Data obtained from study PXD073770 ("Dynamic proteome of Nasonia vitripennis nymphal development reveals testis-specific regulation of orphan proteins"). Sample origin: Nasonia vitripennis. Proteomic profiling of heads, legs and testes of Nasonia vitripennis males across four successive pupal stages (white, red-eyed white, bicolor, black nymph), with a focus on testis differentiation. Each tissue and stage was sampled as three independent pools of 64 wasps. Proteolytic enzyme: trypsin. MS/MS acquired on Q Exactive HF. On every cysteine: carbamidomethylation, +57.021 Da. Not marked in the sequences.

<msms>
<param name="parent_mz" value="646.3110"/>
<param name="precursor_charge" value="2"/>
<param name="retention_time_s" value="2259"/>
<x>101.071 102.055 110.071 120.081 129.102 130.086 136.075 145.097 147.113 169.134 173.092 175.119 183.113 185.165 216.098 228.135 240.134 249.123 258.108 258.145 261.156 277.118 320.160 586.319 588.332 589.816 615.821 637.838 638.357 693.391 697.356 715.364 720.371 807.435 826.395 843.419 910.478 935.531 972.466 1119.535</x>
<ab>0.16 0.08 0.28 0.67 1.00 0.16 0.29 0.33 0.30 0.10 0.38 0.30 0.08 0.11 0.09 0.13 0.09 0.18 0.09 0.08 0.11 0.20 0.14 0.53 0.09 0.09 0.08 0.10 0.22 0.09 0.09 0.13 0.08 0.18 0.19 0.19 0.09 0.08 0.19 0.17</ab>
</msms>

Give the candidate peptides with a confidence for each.
TAFEQEPDLNK
Assignment confidence: 0.99

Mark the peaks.
147.11 [y1+]; 261.16 [y2+]; 586.32 [y5+]; 715.36 [y6+]; 843.42 [y7+]; 972.47 [y8+]; 1119.54 [y9+]; 173.09 [b2+]; 320.16 [b3+]; 129.10 [y1-H2O+]; 130.09 [y1-NH3+]; 697.36 [y6-H2O+]; 826.40 [y7-NH3+]; 145.10 [a2+]; 228.14 [internal-LN]; 249.12 [internal-FE-CO]; 258.11 [internal-EQ]; 277.12 [internal-FE]; 101.07 [Imm-Q]; 102.06 [Imm-E]; 120.08 [Imm-F]

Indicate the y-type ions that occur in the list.
y1, y2, y5, y6, y7, y8 and y9.

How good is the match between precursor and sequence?
The deviation from the calculated m/z of 646.3119 is -1.4 ppm.

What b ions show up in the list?
b2 and b3.